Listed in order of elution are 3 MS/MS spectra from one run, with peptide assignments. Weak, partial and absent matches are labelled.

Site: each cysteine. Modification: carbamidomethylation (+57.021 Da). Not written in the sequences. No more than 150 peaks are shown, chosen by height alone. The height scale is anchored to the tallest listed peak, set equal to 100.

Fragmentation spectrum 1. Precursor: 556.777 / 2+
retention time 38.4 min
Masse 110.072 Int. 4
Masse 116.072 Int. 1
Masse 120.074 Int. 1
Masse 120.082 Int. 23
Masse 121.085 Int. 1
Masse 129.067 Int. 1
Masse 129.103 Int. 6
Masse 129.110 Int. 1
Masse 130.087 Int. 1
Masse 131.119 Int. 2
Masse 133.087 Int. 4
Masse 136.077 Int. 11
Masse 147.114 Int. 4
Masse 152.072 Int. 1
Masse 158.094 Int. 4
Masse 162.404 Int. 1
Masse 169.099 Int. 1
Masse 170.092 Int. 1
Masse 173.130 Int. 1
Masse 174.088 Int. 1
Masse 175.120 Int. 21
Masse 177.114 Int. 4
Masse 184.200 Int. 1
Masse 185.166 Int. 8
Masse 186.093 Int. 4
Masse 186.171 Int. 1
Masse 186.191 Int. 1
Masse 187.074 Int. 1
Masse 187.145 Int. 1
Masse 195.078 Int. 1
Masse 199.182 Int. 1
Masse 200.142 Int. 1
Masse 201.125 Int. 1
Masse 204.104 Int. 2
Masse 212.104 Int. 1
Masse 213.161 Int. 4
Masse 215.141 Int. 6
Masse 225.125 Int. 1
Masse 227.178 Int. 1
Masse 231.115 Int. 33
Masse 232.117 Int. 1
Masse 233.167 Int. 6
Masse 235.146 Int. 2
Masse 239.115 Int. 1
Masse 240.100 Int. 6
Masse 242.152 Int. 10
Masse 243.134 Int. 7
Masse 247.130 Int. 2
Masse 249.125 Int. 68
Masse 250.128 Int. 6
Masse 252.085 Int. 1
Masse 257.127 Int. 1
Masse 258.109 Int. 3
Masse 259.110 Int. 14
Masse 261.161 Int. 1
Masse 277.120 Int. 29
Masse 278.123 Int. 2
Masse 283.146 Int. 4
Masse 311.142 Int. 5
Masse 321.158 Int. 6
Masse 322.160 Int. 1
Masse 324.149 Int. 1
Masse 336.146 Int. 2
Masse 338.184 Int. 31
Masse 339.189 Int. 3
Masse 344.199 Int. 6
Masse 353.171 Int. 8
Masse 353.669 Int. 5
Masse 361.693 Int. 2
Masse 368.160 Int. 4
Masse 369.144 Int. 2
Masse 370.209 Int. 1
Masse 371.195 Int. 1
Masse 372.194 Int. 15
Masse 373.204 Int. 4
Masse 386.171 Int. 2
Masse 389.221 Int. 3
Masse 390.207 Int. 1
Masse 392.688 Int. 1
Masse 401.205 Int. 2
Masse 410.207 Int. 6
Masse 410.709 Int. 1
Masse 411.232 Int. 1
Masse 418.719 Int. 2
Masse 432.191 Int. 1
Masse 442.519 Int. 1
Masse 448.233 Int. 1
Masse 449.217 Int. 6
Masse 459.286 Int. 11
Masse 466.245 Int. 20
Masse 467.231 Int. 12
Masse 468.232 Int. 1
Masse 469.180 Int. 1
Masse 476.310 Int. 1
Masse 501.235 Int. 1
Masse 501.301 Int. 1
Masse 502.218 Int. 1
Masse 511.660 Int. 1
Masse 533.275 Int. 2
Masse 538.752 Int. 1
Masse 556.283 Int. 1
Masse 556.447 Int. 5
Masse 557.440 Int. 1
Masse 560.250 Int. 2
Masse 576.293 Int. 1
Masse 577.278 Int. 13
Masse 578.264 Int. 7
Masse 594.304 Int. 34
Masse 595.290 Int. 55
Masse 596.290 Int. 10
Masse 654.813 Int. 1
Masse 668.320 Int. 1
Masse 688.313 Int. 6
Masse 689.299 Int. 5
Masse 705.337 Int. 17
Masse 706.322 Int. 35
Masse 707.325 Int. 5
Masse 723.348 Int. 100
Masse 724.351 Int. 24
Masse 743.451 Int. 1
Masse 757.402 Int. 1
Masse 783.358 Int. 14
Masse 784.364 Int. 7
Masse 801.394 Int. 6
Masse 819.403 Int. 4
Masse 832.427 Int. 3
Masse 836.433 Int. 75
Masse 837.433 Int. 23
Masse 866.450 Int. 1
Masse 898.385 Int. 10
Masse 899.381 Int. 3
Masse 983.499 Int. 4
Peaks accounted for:
y_1 +R: 175.12
y_2 +Y: 338.18
y_3 +Q: 466.25
y_4 +Q: 594.30
y_5 +Q[+0.9840]: 723.35
y_6 +L: 836.43
y_6 2+: 418.72
y_7 +F: 983.50
b_2 +EF: 277.12
b_3 +L: 390.21
y_1-NH3: 158.09
y_2-NH3: 321.16
y_3-H2O: 448.23
y_3-NH3: 449.22
y_4-H2O: 576.29
y_4-NH3: 577.28
y_5-NH3: 706.32
y_6-NH3: 819.40
y_6-NH3 2+: 410.21
b_2-H2O: 259.11
b_3-H2O: 372.19
b_4-H2O: 501.24
b_4-NH3: 502.22
a_2: 249.13
internal-LQ[+0.9840]-CO: 215.14
internal-FL-CO: 233.17
internal-LQ[+0.9840]: 243.13
internal-QQ: 257.13
internal-Q[+0.9840]Q: 258.11
internal-FL: 261.16
internal-LQ[+0.9840]Q: 371.20
internal-Q[+0.9840]QQ: 386.17
Imm-F: 120.08
Imm-Y: 136.08
Imm-F isotope: 121.09
a_2 isotope: 250.13
b_2 isotope: 278.12
y_2-NH3 isotope: 322.16
y_2 isotope: 339.19
y_6-NH3 2+ isotope: 410.71
y_5-NH3 isotope: 707.33
y_5 isotope: 724.35
y_6 isotope: 837.43
Sequence: EFLQ[+0.9840]QQYR (uncertain) / EFLQQ[+0.9840]QYR (uncertain)
Positional isomers that this scan does not fully resolve.

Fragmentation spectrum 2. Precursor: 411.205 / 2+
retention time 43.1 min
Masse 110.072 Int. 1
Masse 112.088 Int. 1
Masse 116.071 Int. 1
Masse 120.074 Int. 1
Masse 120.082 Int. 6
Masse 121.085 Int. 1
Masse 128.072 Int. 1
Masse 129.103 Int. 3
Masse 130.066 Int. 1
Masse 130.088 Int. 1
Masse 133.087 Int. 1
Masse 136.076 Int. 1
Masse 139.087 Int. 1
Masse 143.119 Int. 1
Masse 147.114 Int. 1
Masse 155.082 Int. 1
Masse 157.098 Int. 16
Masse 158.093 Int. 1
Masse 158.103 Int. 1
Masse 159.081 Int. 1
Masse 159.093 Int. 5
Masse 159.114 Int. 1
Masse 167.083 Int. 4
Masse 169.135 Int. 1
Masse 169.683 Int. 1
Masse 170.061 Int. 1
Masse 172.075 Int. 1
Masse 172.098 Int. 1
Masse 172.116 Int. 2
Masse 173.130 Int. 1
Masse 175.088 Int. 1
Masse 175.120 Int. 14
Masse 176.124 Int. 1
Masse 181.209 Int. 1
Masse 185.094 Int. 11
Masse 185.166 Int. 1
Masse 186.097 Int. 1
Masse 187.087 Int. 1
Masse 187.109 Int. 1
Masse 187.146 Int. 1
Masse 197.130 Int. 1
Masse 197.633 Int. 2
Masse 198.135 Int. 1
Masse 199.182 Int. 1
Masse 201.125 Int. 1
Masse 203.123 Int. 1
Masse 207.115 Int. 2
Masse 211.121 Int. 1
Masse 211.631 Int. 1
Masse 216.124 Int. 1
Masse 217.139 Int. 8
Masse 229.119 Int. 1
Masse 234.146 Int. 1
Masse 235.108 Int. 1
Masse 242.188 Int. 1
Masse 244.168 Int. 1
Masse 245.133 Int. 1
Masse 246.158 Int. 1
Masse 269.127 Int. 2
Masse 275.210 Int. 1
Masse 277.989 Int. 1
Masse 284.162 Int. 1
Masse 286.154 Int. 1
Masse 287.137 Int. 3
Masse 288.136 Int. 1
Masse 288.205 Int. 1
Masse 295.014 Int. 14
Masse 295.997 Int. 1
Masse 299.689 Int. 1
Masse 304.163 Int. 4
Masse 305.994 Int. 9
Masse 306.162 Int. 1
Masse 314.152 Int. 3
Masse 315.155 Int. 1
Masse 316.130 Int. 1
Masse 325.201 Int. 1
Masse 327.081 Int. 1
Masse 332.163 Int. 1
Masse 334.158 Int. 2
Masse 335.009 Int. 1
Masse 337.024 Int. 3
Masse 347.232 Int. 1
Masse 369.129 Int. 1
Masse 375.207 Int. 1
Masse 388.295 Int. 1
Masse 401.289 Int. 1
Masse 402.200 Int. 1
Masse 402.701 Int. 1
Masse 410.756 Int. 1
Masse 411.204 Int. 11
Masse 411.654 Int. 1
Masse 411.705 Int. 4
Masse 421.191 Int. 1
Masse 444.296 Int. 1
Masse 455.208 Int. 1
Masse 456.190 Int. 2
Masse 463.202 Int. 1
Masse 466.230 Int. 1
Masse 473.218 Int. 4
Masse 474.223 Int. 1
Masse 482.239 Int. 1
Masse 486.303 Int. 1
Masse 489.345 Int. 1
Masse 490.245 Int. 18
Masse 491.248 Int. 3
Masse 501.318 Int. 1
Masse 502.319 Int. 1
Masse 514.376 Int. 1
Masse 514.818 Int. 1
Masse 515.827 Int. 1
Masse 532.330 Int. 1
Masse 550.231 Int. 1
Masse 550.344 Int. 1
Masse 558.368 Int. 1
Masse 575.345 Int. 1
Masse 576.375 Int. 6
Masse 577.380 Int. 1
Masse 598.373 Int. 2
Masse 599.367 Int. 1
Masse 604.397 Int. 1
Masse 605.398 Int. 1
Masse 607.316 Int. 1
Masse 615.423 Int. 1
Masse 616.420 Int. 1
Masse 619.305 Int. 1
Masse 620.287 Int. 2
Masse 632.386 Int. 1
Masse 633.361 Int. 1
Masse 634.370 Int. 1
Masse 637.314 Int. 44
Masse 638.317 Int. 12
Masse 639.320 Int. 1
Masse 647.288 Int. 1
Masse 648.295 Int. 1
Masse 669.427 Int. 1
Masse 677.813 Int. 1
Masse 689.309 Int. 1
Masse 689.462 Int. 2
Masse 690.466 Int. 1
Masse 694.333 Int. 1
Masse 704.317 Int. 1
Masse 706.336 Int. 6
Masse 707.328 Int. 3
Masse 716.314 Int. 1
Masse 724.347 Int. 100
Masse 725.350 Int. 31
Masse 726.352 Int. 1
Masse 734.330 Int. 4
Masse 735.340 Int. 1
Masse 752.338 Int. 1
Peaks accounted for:
y_1 +R: 175.12
y_2 +E: 304.16
y_3 +W: 490.25
y_4 +F: 637.31
y_5 +S: 724.35
b_2 +PS: 185.09
b_3 +F: 332.16
b_5 +WE: 647.29
y_1-NH3: 158.09
y_2-H2O: 286.15
y_2-NH3: 287.14
y_3-NH3: 473.22
y_4-H2O: 619.31
y_4-NH3: 620.29
y_5-H2O: 706.34
b_2-H2O: 167.08
b_3-H2O: 314.15
a_2: 157.10
precursor-H2O 2+: 402.20
precursor 2+: 411.20
internal-SF-CO: 207.12
internal-SF: 235.11
internal-WE-CO: 288.14
internal-FW-CO: 306.16
internal-WE: 316.13
internal-FW: 334.16
internal-SFW: 421.19
internal-FWE: 463.20
internal-SFWE: 550.23
Imm-R-NH3: 112.09
Imm-F: 120.08
Imm-W: 159.09
Imm-F isotope: 121.09
a_2 isotope: 158.10
y_1 isotope: 176.12
b_2 isotope: 186.10
b_3-H2O isotope: 315.16
precursor-H2O 2+ isotope: 402.70
precursor 2+ isotope: 411.71
y_3-NH3 isotope: 474.22
y_3 isotope: 491.25
y_4 isotope: 638.32
y_4 2nd isotope: 639.32
b_5 isotope: 648.30
y_5 isotope: 725.35
y_5 2nd isotope: 726.35
Sequence: PSFWER (secure)

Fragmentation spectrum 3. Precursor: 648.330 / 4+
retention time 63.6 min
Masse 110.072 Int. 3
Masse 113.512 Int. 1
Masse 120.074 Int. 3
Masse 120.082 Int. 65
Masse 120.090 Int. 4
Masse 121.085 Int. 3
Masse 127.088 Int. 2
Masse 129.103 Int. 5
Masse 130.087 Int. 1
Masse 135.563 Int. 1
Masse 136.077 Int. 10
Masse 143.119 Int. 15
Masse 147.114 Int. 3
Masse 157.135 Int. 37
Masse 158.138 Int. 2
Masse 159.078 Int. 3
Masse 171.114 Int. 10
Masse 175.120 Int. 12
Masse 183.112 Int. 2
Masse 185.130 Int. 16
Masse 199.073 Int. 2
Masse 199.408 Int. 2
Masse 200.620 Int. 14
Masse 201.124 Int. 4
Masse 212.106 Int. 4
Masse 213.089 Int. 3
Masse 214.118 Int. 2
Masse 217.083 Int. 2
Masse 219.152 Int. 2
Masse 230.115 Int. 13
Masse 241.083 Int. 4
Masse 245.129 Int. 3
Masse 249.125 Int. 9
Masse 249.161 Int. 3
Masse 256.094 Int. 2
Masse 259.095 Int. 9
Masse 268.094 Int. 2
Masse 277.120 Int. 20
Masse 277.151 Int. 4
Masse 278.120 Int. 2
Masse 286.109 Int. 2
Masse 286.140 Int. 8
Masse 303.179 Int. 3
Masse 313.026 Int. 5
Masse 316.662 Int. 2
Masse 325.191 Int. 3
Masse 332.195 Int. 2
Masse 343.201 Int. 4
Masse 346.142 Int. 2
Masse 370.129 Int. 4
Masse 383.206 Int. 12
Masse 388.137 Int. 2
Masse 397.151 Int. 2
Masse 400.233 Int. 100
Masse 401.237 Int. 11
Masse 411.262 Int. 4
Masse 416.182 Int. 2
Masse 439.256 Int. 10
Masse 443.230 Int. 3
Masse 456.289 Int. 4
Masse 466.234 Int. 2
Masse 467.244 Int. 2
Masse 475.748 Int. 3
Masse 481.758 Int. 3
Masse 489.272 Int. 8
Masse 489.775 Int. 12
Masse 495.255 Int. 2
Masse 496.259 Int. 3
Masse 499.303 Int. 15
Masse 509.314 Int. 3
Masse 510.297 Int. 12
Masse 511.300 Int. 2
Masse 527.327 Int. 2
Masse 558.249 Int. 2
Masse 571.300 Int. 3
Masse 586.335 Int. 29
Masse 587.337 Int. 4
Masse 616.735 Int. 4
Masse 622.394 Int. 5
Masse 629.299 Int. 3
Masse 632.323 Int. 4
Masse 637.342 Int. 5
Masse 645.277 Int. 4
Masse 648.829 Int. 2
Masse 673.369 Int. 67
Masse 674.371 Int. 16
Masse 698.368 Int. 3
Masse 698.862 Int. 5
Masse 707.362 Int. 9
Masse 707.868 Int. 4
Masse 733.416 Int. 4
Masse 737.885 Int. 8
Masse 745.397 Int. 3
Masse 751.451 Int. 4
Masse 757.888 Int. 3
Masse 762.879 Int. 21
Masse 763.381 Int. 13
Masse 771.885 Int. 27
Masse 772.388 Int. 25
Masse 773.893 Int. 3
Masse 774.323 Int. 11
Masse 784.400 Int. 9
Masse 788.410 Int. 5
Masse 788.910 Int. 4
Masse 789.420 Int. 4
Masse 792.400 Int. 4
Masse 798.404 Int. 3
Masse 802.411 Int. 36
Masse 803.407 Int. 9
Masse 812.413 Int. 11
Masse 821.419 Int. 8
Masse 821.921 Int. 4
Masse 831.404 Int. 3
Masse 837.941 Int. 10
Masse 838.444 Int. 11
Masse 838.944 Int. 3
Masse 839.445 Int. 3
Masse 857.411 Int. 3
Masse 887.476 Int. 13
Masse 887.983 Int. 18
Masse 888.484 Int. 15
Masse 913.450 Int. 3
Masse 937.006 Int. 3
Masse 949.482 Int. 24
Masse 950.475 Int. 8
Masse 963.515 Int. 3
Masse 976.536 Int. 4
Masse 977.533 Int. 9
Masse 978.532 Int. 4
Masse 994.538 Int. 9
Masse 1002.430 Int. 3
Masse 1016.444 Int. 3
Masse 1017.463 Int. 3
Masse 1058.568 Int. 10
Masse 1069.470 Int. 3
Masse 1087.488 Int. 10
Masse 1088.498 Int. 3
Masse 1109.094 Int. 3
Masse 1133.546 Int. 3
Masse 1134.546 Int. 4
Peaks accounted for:
y_1 +R: 175.12
y_2 +Q: 303.18
y_3 +P: 400.23
y_3 2+: 200.62
y_4 +V: 499.30
y_5 +S: 586.34
y_6 +S: 673.37
y_7 +E: 802.41
y_8 +F: 949.48
b_2 +QT: 230.12
b_3 +L: 343.20
b_4 +L: 456.29
b_5 +A: 527.33
b_12 2+: 707.36
b_13 2+ +E: 771.89
b_14 2+ +V: 821.42
y_3-NH3: 383.21
y_7-H2O: 784.40
y_8-H2O 2+: 466.23
b_2-H2O: 212.11
b_2-NH3: 213.09
b_3-H2O: 325.19
b_4-NH3: 439.26
b_5-H2O: 509.31
b_5-NH3: 510.30
b_6-H2O: 622.39
b_12-H2O 2+: 698.37
b_13-H2O 2+: 762.88
b_14-H2O 2+: 812.41
internal-LA-CO: 157.14
internal-LA: 185.13
internal-ES-H2O: 199.07
internal-ES: 217.08
internal-EE-H2O: 241.08
internal-FE-CO: 249.13
internal-EE: 259.10
internal-FE: 277.12
internal-EEE-H2O: 370.13
internal-EEE: 388.14
Imm-F: 120.08
Imm-F isotope: 121.09
internal-LA-CO isotope: 158.14
y_3 2+ isotope: 201.12
internal-FE isotope: 278.12
y_3 isotope: 401.24
b_5-NH3 isotope: 511.30
y_5 isotope: 587.34
y_6 isotope: 674.37
b_12 2+ isotope: 707.87
b_13-H2O 2+ isotope: 763.38
b_13 2+ isotope: 772.39
y_7 isotope: 803.41
b_14 2+ isotope: 821.92
Sequence: QTLLALEKEEEEEVFESSVPQR (secure)

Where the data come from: The sample comes from Homo sapiens. The protease used was trypsin. The fragmentation method was HCD.